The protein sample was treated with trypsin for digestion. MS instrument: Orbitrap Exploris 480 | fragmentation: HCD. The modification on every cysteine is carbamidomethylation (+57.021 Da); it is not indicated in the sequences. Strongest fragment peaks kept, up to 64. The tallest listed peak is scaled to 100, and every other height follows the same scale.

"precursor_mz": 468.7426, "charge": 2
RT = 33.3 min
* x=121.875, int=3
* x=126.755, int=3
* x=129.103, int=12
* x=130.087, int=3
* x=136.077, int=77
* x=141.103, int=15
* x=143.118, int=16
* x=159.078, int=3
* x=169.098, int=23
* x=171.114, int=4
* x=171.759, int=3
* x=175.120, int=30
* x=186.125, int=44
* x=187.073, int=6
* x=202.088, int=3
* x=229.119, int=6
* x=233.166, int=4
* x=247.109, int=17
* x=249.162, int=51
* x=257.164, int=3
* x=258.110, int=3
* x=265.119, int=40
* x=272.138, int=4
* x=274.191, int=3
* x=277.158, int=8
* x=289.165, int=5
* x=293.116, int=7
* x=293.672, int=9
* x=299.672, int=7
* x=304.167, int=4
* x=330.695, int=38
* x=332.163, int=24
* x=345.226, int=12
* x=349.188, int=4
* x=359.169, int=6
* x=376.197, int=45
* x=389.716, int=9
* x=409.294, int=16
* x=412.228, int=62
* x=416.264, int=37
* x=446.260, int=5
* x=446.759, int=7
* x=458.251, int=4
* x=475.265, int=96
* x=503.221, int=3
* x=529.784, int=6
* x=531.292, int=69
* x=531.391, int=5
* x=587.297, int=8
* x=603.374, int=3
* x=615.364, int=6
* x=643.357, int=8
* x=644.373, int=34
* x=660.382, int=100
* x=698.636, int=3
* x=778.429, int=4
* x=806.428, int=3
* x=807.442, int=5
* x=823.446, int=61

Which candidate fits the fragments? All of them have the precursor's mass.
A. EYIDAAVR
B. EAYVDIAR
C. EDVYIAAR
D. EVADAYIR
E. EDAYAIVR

Best fit: A
How many b and y ions match? 8 for A, 2 for B, 2 for C, 3 for D and 3 for E.

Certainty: 99%
Labelled peaks: 136.08 immonium Y, 175.12 y(1), 257.16 y(2)-NH3, 258.11 int. DAA, 265.12 a(2), 274.19 y(2), 293.12 b(2), 345.23 y(3), 416.26 y(4), 503.22 b(4)-H2O, 531.29 y(5), 644.37 y(6), 807.44 y(7)